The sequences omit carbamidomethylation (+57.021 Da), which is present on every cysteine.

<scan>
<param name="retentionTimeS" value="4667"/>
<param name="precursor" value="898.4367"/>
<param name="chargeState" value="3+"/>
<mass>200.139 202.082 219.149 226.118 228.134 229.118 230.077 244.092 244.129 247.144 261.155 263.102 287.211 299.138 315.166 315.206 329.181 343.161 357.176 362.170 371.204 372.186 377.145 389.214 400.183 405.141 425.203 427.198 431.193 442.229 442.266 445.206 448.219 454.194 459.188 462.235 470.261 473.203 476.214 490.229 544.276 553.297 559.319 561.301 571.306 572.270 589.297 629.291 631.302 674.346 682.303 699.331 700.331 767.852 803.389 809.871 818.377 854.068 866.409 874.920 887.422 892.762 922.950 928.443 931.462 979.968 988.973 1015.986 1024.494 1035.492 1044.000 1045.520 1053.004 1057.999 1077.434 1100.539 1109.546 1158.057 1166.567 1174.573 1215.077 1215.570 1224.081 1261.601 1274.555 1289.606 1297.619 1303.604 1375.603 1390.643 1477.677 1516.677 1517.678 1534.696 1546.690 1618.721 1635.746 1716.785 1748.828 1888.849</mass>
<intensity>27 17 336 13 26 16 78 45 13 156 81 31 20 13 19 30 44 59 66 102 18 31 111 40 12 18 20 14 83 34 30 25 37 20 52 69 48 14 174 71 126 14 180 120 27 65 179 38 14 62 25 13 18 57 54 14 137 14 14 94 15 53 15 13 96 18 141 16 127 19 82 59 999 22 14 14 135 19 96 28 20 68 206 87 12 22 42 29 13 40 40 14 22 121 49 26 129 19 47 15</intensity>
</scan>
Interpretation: VFN[Deamidated]NIGADLLTGSESENKEDGLQNK, 0.99
PTMs: deamidation on N3
Elemental formula: C113H181N31O45
Theoretical neutral mass: 2692.2828 Da
Backbone bonds with an ion: 21 of 24
Stretches of unproven order: N17-K18, G21-L22, N24-K25
Fragment assignments:
ion	m/z
int. NI-28	200.139
int. N[Deamidated]N-28	202.082
a2	219.149
int. NI	228.134
int. DL	229.118
int. N[Deamidated]N	230.077
int. EN	244.092
y2-17	244.129
b2	247.144
y2	261.155
int. FN[Deamidated]	263.102
int. N[Deamidated]NI	343.161
int. IGAD	357.176
b3	362.170
y3-18	371.204
y3-17	372.186
int. FN[Deamidated]N	377.145
y3	389.214
int. N[Deamidated]NIG	400.183
a4	448.219
b4-17	459.188
b4	476.214
int. FN[Deamidated]NI	490.229
y5	559.319
a5	561.301
b5-17	572.270
b5	589.297
b6-17	629.291
y11(2+)	631.302
y6	674.346
b7-17	700.331
y14(2+)	767.852
y7	803.389
y15-17(2+)	809.871
y15(2+)	818.377
y16-17(2+)	866.409
y16(2+)	874.920
prec-17(3+)	892.762
y17-17(2+)	922.950
b9-17	928.443
y17(2+)	931.462
y18-18(2+)	979.968
y18(2+)	988.973
y19-17(2+)	1015.986
y19(2+)	1024.494
y20-18(2+)	1044.000
y9	1045.520
y20(2+)	1053.004
y21-18(2+)	1100.539
y21(2+)	1109.546
y22-17(2+)	1158.057
y22(2+)	1166.567
y10	1174.573
y23-18(2+)	1215.077
y23-17(2+)	1215.570
y23(2+)	1224.081
y11	1261.601
y24(2+)	1297.619
y12	1390.643
y13	1477.677
y14-18	1516.677
y14-17	1517.678
y14	1534.696
y15-17	1618.721
y15	1635.746
y16	1748.828

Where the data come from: Material from Homo sapiens was analysed. Sample conditions: strain: A549; material: cells; treatment: TNF-alpha; extract: FLAG-TNF receptor complex pull-down, in-gel digestion; method: SILAC labelling; fraction: 3. The protein sample was treated with trypsin for digestion. Fragmentation = HCD.